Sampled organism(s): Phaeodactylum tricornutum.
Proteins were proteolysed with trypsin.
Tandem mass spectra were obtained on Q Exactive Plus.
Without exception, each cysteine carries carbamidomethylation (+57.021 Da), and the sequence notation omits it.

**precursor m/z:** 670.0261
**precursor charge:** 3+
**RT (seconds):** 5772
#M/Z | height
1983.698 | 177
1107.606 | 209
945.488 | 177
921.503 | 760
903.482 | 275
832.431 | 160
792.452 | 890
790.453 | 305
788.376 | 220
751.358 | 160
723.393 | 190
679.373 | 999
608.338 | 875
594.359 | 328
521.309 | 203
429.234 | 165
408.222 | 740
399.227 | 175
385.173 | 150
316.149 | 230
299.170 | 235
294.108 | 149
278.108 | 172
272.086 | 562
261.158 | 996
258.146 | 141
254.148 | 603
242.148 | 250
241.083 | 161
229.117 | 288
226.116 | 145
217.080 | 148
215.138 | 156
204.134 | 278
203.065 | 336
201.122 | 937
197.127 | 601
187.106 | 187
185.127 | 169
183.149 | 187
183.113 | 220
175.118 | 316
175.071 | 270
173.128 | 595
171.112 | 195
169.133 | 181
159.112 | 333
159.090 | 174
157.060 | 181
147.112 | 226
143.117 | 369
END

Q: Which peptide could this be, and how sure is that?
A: SDSLSIQGISVEIASLFNK
Reliability: almost certain

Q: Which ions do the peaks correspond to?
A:
- internal GI-CO, 143.117
- y1, 147.112
- internal SV-CO, 159.112
- internal GI, 171.112
- internal SL-CO, 173.128
- a2, 175.071
- internal SL-H2O, 183.113
- internal IA, 185.127
- internal SV, 187.106
- internal SL, 201.122
- b2, 203.065
- internal VE, 229.117
- internal IQ, 242.148
- internal GIS, 258.146
- y2, 261.158
- b3-H2O, 272.086
- internal IQG, 299.170
- internal DSL, 316.149
- b4-H2O, 385.173
- y3, 408.222
- internal ISVE, 429.234
- y4, 521.309
- y5, 608.338
- y6, 679.373
- b8, 788.376
- y7, 792.452
- y8-H2O, 903.482
- y8, 921.503
- y10, 1107.606

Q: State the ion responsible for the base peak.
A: The ion y6 accounts for m/z 679.373: the last 6 residues (ASLFNK), charge 1+.

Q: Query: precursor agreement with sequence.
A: The calculated m/z equals 670.0248; accordingly, the error equals +2.0 ppm.

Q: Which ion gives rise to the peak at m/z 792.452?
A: At m/z 792.452: y7, corresponding to the last 7 residues (IASLFNK), charge 1+.

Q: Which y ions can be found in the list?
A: y1, y2, y3, y4, y5, y6, y7, y8 and y10.